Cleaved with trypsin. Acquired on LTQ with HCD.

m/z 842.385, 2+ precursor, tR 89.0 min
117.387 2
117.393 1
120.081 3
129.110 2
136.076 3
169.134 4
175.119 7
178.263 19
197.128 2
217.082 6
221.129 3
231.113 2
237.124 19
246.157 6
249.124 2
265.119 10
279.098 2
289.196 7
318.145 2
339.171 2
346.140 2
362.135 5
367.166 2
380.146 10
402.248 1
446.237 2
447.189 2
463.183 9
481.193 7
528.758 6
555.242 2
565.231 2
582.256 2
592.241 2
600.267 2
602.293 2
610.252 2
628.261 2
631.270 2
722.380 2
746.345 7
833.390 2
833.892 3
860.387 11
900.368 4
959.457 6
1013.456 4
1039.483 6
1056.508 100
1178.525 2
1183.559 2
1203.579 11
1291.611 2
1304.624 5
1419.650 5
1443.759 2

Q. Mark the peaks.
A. [(175.12, "y(1)"), (246.16, "y(2)"), (446.24, "y(4)"), (746.35, "y(7)"), (860.39, "y(8)"), (959.46, "y(9)"), (1056.51, "y(10)"), (528.76, "y(10)²⁺"), (1203.58, "y(11)"), (602.29, "y(11)²⁺"), (1304.62, "y(12)"), (1419.65, "y(13)"), (265.12, "b(2)"), (380.15, "b(3)"), (481.19, "b(4)"), (628.26, "b(5)"), (1039.48, "y(10)-NH3"), (362.14, "b(3)-H2O"), (463.18, "b(4)-H2O"), (610.25, "b(5)-H2O"), (237.12, "a(2)"), (600.27, "a(5)"), (169.13, "int(PV-CO)"), (197.13, "int(PV)"), (217.08, "int(DT)"), (221.13, "int(TF-CO)"), (231.11, "int(TF-H2O)"), (249.12, "int(TF)"), (279.10, "int(YD)"), (120.08, "Imm-F"), (136.08, "Imm-Y")]

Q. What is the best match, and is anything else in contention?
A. TYDTFPVNGNEAEAR
Estimated confidence: very strong, 99%
Other possibilities: -

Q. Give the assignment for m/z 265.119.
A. Ion: b(2). m/z: 265.119. Corresponds to the first 2 residues (TY), charge 1+.

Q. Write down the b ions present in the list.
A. b2, b3, b4 and b5.

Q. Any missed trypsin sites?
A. No.